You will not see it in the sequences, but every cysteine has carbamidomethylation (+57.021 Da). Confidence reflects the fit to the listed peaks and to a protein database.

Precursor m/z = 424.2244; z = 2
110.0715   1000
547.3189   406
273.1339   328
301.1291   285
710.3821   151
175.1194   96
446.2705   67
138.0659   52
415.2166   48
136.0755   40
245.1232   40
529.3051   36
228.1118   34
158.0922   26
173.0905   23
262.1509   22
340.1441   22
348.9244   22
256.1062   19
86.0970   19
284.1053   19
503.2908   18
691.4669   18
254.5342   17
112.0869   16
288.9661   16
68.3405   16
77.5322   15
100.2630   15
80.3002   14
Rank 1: HYTALSR (99%)
Calculated mass: 846.4348 Da; Intensity explained: 90%; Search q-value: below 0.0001; Protein: Probable glycine dehydrogenase (decarboxylating) subunit 2 (gcvPB, A0ABM5LYY3); Residues: 59-65; Species: Bacillus atrophaeus; Order not fixed by the main ion series: A4-L5
Assigned peaks: y1 175.1194, y2 262.1509, y4 446.2705, y5 547.3189, y6 710.3821, b2 301.1291, y1-NH3 158.0922, y2-NH3 245.1232, y5-H2O 529.3051, a2 273.1339, p-H2O^2 415.2166, internal-TA 173.0905, Imm-L/I 86.0970, Imm-H 110.0715, Imm-R-NH3 112.0869, Imm-Y 136.0755

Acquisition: Species of origin: Bacillus atrophaeus ATCC 9372. Sample conditions: strain: ATCC 9372; material: spores; extract: SDS-PAGE single band, trypsin digest. Digested with trypsin. The mass spectrometer was Q Exactive HF.